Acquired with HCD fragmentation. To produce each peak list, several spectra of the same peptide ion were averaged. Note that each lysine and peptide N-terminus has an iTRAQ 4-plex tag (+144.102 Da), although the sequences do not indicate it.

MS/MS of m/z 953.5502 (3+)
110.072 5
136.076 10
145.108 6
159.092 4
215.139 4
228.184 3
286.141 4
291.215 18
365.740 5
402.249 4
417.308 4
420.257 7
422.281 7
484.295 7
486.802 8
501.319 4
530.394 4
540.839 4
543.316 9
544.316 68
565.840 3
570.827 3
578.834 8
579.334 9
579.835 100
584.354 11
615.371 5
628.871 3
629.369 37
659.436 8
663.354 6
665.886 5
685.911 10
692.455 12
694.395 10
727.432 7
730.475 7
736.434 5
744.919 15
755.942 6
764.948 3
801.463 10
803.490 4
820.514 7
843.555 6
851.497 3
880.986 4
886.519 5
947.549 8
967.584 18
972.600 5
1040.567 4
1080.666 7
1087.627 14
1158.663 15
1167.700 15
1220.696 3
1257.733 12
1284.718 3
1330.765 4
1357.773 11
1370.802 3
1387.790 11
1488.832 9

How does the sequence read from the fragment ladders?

Charge 3+ and m/z 953.5502 put the neutral mass of the precursor at 2857.629 Da.

With water plus a proton (19.018) as the starting point, the y ladder from the C-terminus reads:
y1 291.215: +272.197 = K(+144.10)
y2 420.257: +129.042 = E
y3 692.455: +272.198 = K(+144.10)
y4 820.514: +128.059 = Q
y5 967.584: +147.070 = F
y6 1080.666: +113.082 = L/I
y7 1167.700: +87.034 = S
y8 1330.765: +163.065 = Y
y9 1387.790: +57.025 = G
y10 1488.832: +101.042 = T
Spacing between the final y ion and MH+: 1369.80 = a stretch of undetermined residues

We read the b series from the N-terminus, starting from a proton (1.007):
b1 417.308: +416.301 = K(+144.10) with the terminal +144.10
b2 530.394: +113.086 = L/I
b3 659.436: +129.042 = E
b4 730.475: +71.039 = A
b5 843.555: +113.080 = L/I
b6 972.600: +129.045 = E
b7 1087.627: +115.027 = D
b8 1158.663: +71.036 = A
b9 1257.733: +99.070 = V

Given the precursor mass, the b ion at 1257.733 and the y ion at 1488.832 break bonds that are 113.08 apart: L/I

The assignment is KLEALEDAVLTGYSLFQKEK, and calculation gives its mass as 2857.629 Da. Caveat: nothing in these steps tells L from I.

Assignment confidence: 99%
Ion assignments:
579.835 → b8++
544.316 → b7++
629.369 → b9++
291.215 → y1
967.584 → y5
1158.663 → b8
1167.700 → y7
744.919 → y10++
1087.627 → b7
1257.733 → b9
692.455 → y3
1387.790 → y9
584.354 → y7++
801.463 → y11++
136.076 → immonium Y
685.911 → b10++
694.395 → y9++
1488.832 → y10
659.436 → b3
947.549 → precursor-H2O+++
486.802 → b6++
1080.666 → y6
727.432 → b11-H2O++
820.514 → y4
422.281 → b5++
484.295 → y5++
730.475 → b4
420.257 → y2
755.942 → b12-H2O++
145.108 → tag ion
843.555 → b5
665.886 → y8++
886.519 → y13++
365.740 → b4++
736.434 → b11++
972.600 → b6
215.139 → int. LT
803.490 → y4-NH3
540.839 → y6++
286.141 → int. DAV
417.308 → b1
1330.765 → y8
402.249 → y2-H2O
880.986 → b14-H2O++
530.394 → b2
764.948 → b12++
570.827 → b8-H2O++
1284.718 → b19++